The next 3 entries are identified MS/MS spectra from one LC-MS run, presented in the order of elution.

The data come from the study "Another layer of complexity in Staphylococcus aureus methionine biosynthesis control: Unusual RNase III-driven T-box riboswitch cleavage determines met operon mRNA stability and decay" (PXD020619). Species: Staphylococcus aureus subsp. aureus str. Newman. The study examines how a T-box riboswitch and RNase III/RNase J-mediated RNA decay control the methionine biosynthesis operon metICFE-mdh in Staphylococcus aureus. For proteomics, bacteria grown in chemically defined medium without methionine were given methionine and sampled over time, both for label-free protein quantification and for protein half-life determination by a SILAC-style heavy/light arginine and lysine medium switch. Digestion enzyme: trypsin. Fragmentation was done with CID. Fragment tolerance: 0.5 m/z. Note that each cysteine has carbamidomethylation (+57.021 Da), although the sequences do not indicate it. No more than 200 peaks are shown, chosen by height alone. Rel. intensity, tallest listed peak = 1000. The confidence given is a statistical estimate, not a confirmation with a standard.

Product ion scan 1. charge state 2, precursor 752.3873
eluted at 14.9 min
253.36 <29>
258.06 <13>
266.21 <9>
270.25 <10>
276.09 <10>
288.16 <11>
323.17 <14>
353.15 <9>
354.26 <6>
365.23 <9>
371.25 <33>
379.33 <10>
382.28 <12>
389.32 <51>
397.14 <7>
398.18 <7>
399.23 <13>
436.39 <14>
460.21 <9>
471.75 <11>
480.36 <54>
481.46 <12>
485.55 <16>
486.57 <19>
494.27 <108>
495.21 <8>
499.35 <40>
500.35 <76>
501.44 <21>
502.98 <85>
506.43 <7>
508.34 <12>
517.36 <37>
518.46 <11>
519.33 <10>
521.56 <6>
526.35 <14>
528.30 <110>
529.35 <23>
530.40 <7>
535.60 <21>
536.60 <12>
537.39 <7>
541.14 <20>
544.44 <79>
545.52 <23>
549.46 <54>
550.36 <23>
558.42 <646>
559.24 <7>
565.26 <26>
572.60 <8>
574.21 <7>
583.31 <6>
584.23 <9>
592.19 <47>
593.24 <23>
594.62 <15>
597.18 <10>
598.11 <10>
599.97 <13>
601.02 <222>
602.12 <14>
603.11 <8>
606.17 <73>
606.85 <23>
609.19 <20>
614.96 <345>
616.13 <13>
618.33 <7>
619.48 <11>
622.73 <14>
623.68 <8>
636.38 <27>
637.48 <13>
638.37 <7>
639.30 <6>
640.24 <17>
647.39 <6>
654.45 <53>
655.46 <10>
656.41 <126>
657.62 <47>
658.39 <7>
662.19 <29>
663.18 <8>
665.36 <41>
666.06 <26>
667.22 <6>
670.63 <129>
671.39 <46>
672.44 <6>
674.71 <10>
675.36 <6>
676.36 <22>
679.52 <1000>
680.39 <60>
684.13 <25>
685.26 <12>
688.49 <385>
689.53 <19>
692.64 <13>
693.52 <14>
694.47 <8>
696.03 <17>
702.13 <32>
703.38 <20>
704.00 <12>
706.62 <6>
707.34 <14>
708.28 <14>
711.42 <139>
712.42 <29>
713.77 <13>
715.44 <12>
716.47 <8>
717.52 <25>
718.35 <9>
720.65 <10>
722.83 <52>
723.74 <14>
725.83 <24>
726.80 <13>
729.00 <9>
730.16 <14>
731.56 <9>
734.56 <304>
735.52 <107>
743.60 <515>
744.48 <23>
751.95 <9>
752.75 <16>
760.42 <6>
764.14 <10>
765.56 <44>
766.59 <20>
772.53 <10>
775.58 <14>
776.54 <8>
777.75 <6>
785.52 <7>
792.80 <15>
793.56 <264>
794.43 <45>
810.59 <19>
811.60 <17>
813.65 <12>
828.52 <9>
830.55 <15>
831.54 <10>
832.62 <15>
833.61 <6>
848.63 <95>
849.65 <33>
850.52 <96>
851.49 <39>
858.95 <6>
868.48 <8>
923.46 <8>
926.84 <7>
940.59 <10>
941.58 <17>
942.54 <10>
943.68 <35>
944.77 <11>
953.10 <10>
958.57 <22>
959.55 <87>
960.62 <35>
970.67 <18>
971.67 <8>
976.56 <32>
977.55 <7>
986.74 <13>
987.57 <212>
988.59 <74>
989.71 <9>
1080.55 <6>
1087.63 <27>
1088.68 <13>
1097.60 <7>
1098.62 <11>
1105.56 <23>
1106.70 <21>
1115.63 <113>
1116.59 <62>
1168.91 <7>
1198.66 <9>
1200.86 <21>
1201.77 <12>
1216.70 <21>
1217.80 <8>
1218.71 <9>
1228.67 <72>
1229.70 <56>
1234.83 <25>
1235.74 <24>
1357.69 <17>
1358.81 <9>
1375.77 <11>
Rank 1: LREEQHGHQIEK (99%)
Modified residues: none; Error: +0.7 ppm; Matched intensity: 57%
Identified fragments:
253.36 b2-NH3
389.32 y3
494.27 b8(2+)
499.35 y4-H2O
517.36 y4
518.46 y4 13C
528.30 b4
529.35 b4 13C
558.42 b9(2+)
614.96 b10(2+)
636.38 y5-H2O
637.48 y5-H2O 13C
654.45 y5
655.46 y5 13C
656.41 b5
670.63 b11-H2O(2+)
679.52 b11(2+)
711.42 y6
712.42 y6 13C
743.60 precursor-H2O(2+)
793.56 b6
794.43 b6 13C
848.63 y7
849.65 y7 13C
850.52 b7
851.49 b7 13C
958.57 y8-H2O
959.55 y8-NH3 or a8
976.56 y8
977.55 y8 13C
987.57 b8
988.59 b8 13C
1105.56 y9
1115.63 b9
1116.59 b9 13C
1216.70 y10-H2O
1217.80 y10-H2O 13C
1228.67 b10
1229.70 b10 13C

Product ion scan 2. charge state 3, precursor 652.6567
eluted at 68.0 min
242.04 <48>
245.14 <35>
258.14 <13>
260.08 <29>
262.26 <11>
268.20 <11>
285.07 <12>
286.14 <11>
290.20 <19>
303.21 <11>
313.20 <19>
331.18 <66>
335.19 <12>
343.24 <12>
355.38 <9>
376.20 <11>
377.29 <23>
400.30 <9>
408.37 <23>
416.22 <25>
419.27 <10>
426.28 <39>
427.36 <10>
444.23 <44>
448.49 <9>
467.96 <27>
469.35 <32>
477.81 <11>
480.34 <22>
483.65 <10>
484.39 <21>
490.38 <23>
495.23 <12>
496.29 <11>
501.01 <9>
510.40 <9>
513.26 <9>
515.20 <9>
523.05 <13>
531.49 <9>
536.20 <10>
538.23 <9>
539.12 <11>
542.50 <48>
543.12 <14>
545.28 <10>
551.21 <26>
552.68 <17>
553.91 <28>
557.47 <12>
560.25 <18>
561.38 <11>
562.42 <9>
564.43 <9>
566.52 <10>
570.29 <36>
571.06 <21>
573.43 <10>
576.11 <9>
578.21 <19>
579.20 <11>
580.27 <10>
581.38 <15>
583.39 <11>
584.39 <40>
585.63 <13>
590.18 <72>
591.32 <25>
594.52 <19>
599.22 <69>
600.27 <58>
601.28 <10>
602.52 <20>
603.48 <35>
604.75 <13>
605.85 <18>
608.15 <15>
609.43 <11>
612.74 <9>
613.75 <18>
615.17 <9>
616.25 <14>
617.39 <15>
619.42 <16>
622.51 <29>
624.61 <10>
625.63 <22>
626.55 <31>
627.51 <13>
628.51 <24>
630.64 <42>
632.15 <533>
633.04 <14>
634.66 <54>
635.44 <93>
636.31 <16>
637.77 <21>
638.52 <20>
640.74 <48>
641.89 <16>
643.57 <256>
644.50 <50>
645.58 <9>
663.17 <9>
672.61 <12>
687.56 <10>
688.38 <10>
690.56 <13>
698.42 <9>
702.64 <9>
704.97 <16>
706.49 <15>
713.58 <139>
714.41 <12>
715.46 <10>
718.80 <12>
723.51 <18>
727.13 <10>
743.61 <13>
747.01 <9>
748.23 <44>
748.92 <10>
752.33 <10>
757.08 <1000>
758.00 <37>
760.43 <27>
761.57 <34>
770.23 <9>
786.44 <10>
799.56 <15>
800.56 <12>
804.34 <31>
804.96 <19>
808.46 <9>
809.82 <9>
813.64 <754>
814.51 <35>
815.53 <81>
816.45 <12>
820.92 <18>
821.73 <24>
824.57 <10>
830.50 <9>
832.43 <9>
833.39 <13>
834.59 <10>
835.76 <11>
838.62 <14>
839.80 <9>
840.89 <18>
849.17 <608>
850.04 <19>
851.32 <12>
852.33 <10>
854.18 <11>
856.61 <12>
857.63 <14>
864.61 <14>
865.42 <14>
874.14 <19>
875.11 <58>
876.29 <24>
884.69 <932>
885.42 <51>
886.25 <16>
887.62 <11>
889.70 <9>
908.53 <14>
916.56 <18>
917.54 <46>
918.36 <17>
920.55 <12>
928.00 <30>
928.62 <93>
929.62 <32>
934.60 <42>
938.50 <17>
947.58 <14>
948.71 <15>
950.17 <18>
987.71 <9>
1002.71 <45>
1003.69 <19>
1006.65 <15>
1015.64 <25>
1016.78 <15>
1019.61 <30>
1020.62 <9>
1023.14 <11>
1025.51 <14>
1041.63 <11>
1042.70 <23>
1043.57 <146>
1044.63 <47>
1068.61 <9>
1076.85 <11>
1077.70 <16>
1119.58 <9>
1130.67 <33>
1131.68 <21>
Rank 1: TSAAISNTASDVKEYVGDK (99%)
Modified residues: none; Error: -0.0 ppm; Matched intensity: 45%
Identified fragments:
260.08 b3
331.18 b4
426.28 b5-H2O
427.36 b5-H2O 13C
444.23 b5
570.29 y10(2+)
713.58 y13(2+)
757.08 y14(2+)
813.64 y15(2+)
849.17 y16(2+)
884.69 y17(2+)
928.00 y18(2+)
1019.61 b11
1020.62 b11 13C

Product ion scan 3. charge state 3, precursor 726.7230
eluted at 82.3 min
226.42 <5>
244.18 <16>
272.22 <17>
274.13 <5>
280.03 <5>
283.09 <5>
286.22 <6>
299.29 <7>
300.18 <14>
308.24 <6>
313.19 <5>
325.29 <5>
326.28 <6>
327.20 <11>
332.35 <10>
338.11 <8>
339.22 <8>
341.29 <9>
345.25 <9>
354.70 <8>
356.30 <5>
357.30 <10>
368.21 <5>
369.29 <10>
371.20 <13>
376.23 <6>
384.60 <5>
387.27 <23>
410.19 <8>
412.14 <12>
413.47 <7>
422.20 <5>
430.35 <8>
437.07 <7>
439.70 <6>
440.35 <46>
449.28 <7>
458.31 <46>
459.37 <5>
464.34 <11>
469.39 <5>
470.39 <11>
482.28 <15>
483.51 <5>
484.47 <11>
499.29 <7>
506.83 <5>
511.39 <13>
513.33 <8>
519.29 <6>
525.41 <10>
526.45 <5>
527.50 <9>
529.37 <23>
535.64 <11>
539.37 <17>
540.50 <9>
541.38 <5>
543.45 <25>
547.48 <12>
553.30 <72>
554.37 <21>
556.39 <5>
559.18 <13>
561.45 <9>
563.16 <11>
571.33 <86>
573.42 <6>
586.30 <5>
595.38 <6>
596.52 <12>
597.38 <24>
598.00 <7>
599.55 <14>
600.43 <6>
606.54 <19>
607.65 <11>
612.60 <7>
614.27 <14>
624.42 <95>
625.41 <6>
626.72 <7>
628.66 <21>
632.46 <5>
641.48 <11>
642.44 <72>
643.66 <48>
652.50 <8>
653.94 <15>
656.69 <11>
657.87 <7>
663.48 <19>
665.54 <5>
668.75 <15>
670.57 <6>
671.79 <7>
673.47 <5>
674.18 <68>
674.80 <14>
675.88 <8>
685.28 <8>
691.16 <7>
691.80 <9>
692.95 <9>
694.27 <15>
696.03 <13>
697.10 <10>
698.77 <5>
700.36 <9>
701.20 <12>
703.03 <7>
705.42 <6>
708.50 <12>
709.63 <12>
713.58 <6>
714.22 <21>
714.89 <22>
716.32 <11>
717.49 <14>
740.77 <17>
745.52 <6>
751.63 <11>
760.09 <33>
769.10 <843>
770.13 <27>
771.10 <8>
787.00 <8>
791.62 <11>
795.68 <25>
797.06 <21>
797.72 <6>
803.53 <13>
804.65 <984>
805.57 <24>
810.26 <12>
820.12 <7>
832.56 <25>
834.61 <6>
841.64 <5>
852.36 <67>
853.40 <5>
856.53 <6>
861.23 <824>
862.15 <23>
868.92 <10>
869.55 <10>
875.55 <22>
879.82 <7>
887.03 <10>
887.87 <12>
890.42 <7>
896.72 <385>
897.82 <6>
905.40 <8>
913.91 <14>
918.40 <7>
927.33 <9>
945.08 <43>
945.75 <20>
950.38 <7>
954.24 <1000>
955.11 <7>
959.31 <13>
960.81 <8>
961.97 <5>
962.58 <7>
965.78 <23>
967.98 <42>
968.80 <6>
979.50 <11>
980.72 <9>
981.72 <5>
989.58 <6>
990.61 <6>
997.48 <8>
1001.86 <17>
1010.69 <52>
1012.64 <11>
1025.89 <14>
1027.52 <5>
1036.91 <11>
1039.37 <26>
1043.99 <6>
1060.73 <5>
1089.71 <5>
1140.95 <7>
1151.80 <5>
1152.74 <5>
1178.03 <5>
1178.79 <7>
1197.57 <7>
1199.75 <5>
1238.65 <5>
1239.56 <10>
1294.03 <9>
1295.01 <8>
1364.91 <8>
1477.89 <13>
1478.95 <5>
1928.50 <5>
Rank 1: TGIDALAPALGSVHGPYKGEPK (99%)
Modified residues: none; Error: -0.4 ppm; Matched intensity: 73%
Identified fragments:
387.27 b4
440.35 b5-H2O
458.31 b5
459.37 b5 13C
543.45 a6
553.30 b6-H2O
554.37 b6-H2O 13C
571.33 b6
624.42 b7-H2O
625.41 b7-H2O 13C
628.66 y12(2+)
642.44 b7
674.18 y20(3+)
760.09 y15-H2O(2+)
769.10 y15(2+)
795.68 y16-H2O(2+)
804.65 y16(2+)
861.23 y17(2+)
875.55 y8
896.72 y18(2+)
945.08 y19-H2O(2+)
954.24 y19(2+)
967.98 b20(2+)
1010.69 y20(2+)
1039.37 y21(2+)